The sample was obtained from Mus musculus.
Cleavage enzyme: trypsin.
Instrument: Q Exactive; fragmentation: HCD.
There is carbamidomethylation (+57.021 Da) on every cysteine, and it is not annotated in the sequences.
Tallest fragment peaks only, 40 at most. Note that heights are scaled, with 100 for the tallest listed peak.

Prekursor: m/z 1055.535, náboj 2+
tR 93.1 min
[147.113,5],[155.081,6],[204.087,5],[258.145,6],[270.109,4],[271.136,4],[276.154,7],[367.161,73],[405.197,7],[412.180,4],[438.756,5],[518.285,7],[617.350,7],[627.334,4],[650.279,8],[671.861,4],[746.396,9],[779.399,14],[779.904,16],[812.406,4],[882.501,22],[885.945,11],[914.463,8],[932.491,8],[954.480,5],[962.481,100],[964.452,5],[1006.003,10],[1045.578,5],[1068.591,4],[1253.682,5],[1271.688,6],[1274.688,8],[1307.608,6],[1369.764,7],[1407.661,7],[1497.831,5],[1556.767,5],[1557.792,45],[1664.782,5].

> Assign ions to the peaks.
147.113 is y1, 155.081 is int. PG, 258.145 is y2-H2O, 270.109 is int. GPD, 276.154 is y2, 367.161 is int. PGPD, 405.197 is y3, 412.180 is int. PGEQ, 518.285 is y4, 617.350 is y5, 746.396 is y6, 779.399 is y14(2+), 779.904 is y14(2+) M+1, 932.491 is y8, 962.481 is y18(2+), 964.452 is b10, 1006.003 is y19(2+), 1045.578 is y9, 1274.688 is y11, 1557.792 is y14

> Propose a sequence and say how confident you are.
1) VSPGPDPGEQTLSVEVLEEK (0.99)

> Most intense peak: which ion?
Ion: y18(2+). m/z: 962.481. Corresponds to the last 18 residues (PGPDPGEQTLSVEVLEEK), charge 2+.

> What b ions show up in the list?
b10.

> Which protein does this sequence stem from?
Cyclic nucleotide-gated channel beta-1 (Cngb1, E1AZ71), residues 1301 to 1320.